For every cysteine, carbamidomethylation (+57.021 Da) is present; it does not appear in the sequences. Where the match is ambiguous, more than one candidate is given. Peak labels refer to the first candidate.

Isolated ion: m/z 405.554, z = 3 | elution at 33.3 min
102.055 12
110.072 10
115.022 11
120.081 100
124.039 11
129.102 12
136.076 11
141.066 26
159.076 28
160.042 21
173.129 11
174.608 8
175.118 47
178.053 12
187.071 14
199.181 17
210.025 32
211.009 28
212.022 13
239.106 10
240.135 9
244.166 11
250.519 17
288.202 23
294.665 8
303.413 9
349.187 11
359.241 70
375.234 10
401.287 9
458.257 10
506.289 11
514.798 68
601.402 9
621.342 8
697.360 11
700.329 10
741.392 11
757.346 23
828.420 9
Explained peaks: 102.055 is immonium E, 159.076 is a2, 175.118 is y1, 187.071 is b2, 288.202 is y2, 359.241 is y3, 458.257 is y8++, 506.289 is y9-NH3++, 514.798 is y9++, 700.329 is b6, 741.392 is y7-H2O, 757.346 is b7
Possible sequences: {"GELREDGVALR": "99%"}
Elemental formula: C50H87N17O18
Calculated monoisotopic mass: 1213.6415 Da
Explained intensity: 42%
Bonds covered: 7 of 10
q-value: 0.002
Order not shown by the fragments: G1-E2, R4-D6

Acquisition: The sample was digested using trypsin. Note that the data were acquired on Q Exactive with HCD fragmentation.